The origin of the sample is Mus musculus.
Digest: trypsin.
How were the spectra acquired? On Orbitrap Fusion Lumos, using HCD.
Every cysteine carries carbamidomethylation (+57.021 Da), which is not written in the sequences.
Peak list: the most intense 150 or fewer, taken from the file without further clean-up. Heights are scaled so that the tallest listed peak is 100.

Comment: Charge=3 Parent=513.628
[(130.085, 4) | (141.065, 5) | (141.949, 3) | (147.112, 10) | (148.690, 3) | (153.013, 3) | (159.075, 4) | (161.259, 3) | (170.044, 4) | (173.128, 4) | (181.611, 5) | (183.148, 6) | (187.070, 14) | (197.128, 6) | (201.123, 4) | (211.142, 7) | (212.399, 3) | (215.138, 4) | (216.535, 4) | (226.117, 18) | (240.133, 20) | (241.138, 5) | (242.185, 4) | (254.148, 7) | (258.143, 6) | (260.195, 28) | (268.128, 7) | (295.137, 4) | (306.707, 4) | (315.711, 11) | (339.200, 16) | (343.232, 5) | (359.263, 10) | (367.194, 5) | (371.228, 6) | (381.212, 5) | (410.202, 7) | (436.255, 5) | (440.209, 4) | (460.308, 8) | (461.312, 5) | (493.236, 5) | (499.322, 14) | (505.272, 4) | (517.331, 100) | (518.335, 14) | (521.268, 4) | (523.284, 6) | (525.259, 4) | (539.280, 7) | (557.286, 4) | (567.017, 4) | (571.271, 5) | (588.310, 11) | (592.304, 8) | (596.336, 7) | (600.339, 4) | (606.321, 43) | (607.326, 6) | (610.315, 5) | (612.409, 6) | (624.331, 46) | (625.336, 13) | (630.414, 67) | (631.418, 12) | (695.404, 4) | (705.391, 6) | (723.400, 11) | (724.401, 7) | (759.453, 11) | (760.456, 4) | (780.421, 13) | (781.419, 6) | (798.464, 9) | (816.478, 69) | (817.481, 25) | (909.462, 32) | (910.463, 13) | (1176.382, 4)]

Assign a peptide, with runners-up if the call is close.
{"LPQPSTVGELGTVLK": 0.95}

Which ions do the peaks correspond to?
| m/z | ion |
|---|---|
| 130.09 | y1-NH3 |
| 141.07 | int GT-H2O |
| 147.11 | y1 |
| 159.08 | int GT |
| 173.13 | int TV-CO |
| 183.15 | a2 |
| 187.07 | int GE |
| 201.12 | int TV |
| 211.14 | b2 |
| 226.12 | int PQ |
| 240.13 | int TVG-H2O |
| 241.14 | int TVG-H2O iso1 |
| 242.19 | y2-H2O |
| 258.14 | int TVG |
| 260.20 | y2 |
| 306.71 | y6-H2O++ |
| 315.71 | y6++ |
| 339.20 | b3 |
| 359.26 | y3 |
| 371.23 | y7-H2O++ |
| 410.20 | int PQPS |
| 436.26 | b4 |
| 460.31 | y4 |
| 461.31 | y4 iso1 |
| 499.32 | y5-H2O |
| 505.27 | b5-H2O |
| 517.33 | y5 |
| 518.34 | y5 iso1 |
| 523.28 | b5 |
| 571.27 | int PSTVGE |
| 596.34 | a6 |
| 606.32 | b6-H2O |
| 607.33 | b6-H2O iso1 |
| 610.32 | int PQPSTV |
| 612.41 | y6-H2O |
| 624.33 | b6 |
| 625.34 | b6 iso1 |
| 630.41 | y6 |
| 631.42 | y6 iso1 |
| 695.40 | a7 |
| 705.39 | b7-H2O |
| 723.40 | b7 |
| 724.40 | b7 iso1 |
| 759.45 | y7 |
| 760.46 | y7 iso1 |
| 780.42 | b8 |
| 781.42 | b8 iso1 |
| 798.46 | y8-H2O |
| 816.48 | y8 |
| 817.48 | y8 iso1 |
| 909.46 | b9 |
| 910.46 | b9 iso1 |

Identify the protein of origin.
Myeloperoxidase (Mpo, P11247), residues 582 to 596.

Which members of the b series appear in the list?
b2, b3, b4, b5, b6, b7, b8 and b9.

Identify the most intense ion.
At m/z 517.331: y5, corresponding to the last 5 residues (GTVLK), charge 1+.

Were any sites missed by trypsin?
The peptide contains none.